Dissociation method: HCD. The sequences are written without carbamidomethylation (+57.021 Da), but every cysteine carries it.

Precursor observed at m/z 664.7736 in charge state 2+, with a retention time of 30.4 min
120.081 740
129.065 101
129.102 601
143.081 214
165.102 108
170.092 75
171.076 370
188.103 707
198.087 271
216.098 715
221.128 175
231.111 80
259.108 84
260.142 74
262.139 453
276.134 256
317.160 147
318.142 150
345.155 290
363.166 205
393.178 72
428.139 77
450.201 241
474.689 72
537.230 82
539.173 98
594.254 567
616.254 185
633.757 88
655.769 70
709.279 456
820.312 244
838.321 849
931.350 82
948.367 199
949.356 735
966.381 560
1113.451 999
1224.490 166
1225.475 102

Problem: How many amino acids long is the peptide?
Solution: Residue count: 12.

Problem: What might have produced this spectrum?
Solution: NTFQEDGSGMKD
Chance of being right: 99%

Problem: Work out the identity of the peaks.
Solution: 120.081 (imm F); 188.103 (a2); 198.087 (b2-H2O); 216.098 (b2); 260.142 (int MK); 262.139 (y2); 276.134 (int FQ); 345.155 (b3-H2O); 363.166 (b3); 393.178 (y3); 450.201 (y4); 474.689 (y9-H2O++); 537.230 (y5); 594.254 (y6); 655.769 (precursor-H2O++); 709.279 (y7); 820.312 (y8-H2O); 838.321 (y8); 948.367 (y9-H2O); 949.356 (y9-NH3); 966.381 (y9); 1113.451 (y10)

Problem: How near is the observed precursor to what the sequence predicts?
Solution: The calculated m/z is 664.7748, so the error is -1.8 ppm.

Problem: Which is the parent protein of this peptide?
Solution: Protein Smaug homolog 2 (SAMD4B, Q5PRF9), residues 292 to 303.

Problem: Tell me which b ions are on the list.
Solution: b2 and b3.